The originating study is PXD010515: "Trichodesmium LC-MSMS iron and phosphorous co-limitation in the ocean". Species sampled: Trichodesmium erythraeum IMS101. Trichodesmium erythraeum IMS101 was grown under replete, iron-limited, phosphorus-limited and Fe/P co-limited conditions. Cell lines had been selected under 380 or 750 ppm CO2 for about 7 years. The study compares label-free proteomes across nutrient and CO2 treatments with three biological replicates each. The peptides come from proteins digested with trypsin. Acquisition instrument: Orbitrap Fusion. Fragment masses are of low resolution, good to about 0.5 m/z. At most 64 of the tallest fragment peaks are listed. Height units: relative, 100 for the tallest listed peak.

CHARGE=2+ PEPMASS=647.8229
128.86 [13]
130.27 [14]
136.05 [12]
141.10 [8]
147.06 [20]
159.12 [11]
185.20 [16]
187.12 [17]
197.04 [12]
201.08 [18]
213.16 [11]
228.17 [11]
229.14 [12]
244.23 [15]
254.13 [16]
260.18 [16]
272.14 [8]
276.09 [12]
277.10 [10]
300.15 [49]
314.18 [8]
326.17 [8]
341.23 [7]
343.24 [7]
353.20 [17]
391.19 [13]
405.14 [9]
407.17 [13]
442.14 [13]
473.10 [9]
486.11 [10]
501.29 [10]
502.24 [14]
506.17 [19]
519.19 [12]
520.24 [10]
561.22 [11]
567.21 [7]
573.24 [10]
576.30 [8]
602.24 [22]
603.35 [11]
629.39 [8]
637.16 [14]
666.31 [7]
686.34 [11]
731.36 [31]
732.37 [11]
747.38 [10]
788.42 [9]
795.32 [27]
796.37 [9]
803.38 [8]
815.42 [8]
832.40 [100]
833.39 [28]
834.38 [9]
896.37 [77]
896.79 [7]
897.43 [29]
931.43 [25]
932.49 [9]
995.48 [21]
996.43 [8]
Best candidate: ADLVTEM[Oxidation]QMIK 98%
Calculated monoisotopic mass: 1293.6309 Da
Precursor error: +0.3 ppm
Share of listed intensity explained: 32%
Bond coverage: 9 of 10
Species: Trichodesmium erythraeum
Residues the ladder does not order: A1-D2
Explained peaks: y1 = 147.06 | y2 = 260.18 | y3 = 391.19 | y4 = 519.19 | y5 = 666.31 | y6 = 795.32 | y7 = 896.37 | y8 = 995.48 | b2 = 187.12 | b3 = 300.15 | b6 = 629.39 | y4-H2O = 501.29 | y4-NH3 = 502.24 | a2 = 159.12 | a3 = 272.14 | y6+i = 796.37 | y8+i = 996.43